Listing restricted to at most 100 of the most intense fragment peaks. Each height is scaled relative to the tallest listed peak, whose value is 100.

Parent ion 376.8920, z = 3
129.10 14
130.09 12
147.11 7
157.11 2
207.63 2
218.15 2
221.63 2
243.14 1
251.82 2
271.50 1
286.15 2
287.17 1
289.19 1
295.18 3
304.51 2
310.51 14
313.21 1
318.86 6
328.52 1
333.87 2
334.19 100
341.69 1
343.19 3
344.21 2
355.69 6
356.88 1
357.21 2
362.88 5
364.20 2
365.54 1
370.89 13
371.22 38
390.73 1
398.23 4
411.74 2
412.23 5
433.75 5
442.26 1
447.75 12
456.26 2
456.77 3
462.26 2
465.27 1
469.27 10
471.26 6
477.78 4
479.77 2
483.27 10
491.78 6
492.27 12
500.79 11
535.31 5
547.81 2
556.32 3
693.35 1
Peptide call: RREERIAAK
ID confidence: 99%
Formula: C46H85N19O14
Cleavages seen: 7 of 8
Protein: Ribosomal protein L19 (LOC113496638, A0A7E5VTX2)
Location: 172-180
Observed mass: 1127.654 Da
Peaks accounted for:
* 147.11 = y1
* 218.15 = y2
* 289.19 = y3
* 344.21 = y6++
* 313.21 = b2
* 157.11 = b2++
* 221.63 = b3++
* 286.15 = b4++
* 364.20 = b5++
* 456.26 = b7++
* 491.78 = b8++
* 129.10 = y1-H2O
* 130.09 = y1-NH3
* 355.69 = b5-NH3++
* 411.74 = b6-H2O++
* 412.23 = b6-NH3++
* 447.75 = b7-NH3++
* 483.27 = b8-NH3++
* 370.89 = precursor-H2O+++
* 371.22 = precursor-NH3+++

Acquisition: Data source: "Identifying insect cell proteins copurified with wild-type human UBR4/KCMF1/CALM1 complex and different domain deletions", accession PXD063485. The origin of the sample is Trichoplusia ni. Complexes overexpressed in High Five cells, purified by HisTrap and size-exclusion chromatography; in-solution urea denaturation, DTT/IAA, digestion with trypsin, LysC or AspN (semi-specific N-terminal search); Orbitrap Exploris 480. Sample conditions: strain: High Five cells; material: purified recombinant human UBR4/KCMF1/CALM1 complex with copurified insect proteins; extract: HisTrap affinity and size-exclusion purification. For digestion, trypsin was used. Mass spectrometer: Orbitrap Exploris 480. Fragmentation method: HCD.